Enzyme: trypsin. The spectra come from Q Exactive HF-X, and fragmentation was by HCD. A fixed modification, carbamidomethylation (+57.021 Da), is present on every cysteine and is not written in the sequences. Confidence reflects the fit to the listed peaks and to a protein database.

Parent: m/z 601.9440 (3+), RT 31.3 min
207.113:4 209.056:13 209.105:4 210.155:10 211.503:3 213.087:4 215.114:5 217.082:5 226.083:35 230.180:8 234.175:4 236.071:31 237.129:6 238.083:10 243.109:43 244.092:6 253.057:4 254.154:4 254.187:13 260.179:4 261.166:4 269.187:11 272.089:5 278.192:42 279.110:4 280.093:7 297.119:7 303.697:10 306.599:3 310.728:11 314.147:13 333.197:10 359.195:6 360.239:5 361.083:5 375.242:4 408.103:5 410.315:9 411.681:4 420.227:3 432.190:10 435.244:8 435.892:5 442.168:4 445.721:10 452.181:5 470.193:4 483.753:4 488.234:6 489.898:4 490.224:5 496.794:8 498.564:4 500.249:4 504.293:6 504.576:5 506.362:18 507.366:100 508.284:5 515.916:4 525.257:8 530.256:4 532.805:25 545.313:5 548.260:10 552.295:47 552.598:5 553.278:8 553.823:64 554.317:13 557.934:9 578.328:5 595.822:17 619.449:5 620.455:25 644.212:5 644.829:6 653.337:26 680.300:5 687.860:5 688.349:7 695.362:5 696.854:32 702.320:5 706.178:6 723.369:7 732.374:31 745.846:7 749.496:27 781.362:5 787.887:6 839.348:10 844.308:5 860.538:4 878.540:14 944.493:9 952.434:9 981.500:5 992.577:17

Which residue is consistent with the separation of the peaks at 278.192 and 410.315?
Gap: 132.123 | Match: lysine (K) with a SILAC label | Residue mass: 132.120

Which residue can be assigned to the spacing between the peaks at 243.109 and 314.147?
Observed difference: 71.038. Matching residue: alanine (A). Residue mass: 71.037.

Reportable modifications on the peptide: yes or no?
Yes. On the peptide: phosphorylation on S6, a SILAC label on K13 and a heavy SILAC label on R15.

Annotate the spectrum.
mz,ion
278.19,y2 +PR(+6)
410.32,y3 +K(+4)
507.37,y4 +P
254.19,y4(2+)
620.46,y5 +L
310.73,y5(2+)
749.50,y6 +E
878.54,y7 +E
992.58,y8 +N
496.79,y8(2+)
702.32,y11(2+) +DS(ph)E
745.85,y12(2+) +S
781.36,y13(2+) +A
243.11,b2 +NQ
314.15,b3 +A
261.17,y2-NH3
860.54,y7-H2O
595.82,y10-H3PO4(2+)
653.34,y11-H3PO4(2+)
696.85,y12-H3PO4(2+)
732.37,y13-H3PO4(2+)
226.08,b2-NH3
297.12,b3-NH3
215.11,a2
230.18,int(PK(+4))
244.09,int(EN)

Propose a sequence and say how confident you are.
NQASDS(ph)ENEELPK(+4)PR(+6) (0.99)

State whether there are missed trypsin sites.
There are none.

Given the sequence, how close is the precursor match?
The error is +1.1 ppm, given a calculated m/z of 601.9433.

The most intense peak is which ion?
The ion at m/z 507.366 is y4, corresponding to the last 4 residues (PKPR), charge 1+.

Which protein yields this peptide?
Protein IWS1 homolog (IWS1, Q96ST2), residues 284 to 298.